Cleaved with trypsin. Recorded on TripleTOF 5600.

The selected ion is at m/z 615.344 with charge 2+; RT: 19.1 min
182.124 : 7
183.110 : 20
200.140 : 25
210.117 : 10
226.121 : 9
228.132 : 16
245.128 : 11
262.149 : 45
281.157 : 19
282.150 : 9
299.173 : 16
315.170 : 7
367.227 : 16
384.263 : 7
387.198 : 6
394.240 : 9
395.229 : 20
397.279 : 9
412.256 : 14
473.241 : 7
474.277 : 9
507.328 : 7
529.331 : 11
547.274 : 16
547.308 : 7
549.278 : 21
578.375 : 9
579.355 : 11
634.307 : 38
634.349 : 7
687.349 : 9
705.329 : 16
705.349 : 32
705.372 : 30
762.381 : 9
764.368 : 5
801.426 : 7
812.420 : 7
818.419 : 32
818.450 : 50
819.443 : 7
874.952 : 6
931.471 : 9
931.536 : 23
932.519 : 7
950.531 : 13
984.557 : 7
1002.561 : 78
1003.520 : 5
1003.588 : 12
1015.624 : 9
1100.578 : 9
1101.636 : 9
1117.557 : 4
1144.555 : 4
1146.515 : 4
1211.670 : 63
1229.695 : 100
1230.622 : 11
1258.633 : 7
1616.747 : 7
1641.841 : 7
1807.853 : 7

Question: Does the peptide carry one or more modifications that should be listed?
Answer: No modifications to list.

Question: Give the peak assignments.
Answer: y2 (262.149), y5 (547.274), y6 (634.307), y7 (705.349), y8 (818.450), y9 (931.536), y10 (1002.561), y11 (1101.636), b2 (228.132), b3 (299.173), b4 (412.256), y2-NH3 (245.128), y4-NH3 (473.241), y7-H2O (687.349), y8-NH3 (801.426), y10-H2O (984.557), b3-H2O (281.157), b3-NH3 (282.150), b4-H2O (394.240), b4-NH3 (395.229), b5-H2O (507.328), b6-H2O (578.375), b6-NH3 (579.355), b10-H2O (950.531), a2 (200.140), a4 (384.263), internal VAIL (397.279)

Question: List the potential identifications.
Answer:
1. QVAILASGLDSR (0.98)

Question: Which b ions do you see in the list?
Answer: b2, b3 and b4.